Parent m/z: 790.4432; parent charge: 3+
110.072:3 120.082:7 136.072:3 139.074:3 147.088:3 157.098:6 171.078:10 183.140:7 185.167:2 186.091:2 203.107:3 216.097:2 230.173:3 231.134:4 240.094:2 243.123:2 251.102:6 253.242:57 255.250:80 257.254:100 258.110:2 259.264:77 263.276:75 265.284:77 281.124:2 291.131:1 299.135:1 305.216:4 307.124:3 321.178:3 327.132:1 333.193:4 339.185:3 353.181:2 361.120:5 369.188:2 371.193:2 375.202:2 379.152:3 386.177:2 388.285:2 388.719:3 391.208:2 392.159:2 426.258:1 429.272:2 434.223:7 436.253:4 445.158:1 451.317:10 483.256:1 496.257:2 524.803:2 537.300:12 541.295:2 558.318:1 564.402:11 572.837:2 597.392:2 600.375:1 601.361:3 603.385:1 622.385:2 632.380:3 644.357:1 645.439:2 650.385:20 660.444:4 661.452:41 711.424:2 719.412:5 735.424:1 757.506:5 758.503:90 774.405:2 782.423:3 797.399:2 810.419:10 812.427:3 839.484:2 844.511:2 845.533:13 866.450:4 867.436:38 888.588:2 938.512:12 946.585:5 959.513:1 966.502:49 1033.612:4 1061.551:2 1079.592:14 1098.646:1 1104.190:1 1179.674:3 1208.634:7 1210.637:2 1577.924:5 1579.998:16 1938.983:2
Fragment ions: 451.317: y1 | 564.402: y2 | 661.452: y3 | 758.503: y4 | 845.533: y5 | 946.585: y6 | 1033.612: y7 | 436.253: b1 | 537.300: b2 | 650.385: b3 | 810.419: b4 | 867.436: b5 | 966.502: b6 | 1079.592: b7 | 1208.634: b8 | 632.380: b3-H2O | 622.385: a3 | 782.423: a4 | 938.512: a6 | 353.181: LEQ-H2O internal | 371.193: LEQ internal
Match: (+304.21)-MTIC(+57.02)GVLEQSTSPPLK(+304.21) (high)
Precursor error: +3.6 ppm; Intensity explained: 34%; Cleavages seen: 15 of 15; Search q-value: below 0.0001; Observed mass: 2368.308 Da

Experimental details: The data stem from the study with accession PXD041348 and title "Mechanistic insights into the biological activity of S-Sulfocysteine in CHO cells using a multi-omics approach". This sample is of Cricetulus griseus origin. Sample conditions: run type: fraction series; strain: CHO-K1 GS; material: cells; extract: tryptic peptides, high pH reversed-phase fraction; fraction: fraction 4. Proteolytic enzyme: trypsin. Spectra were acquired on timsTOF Pro.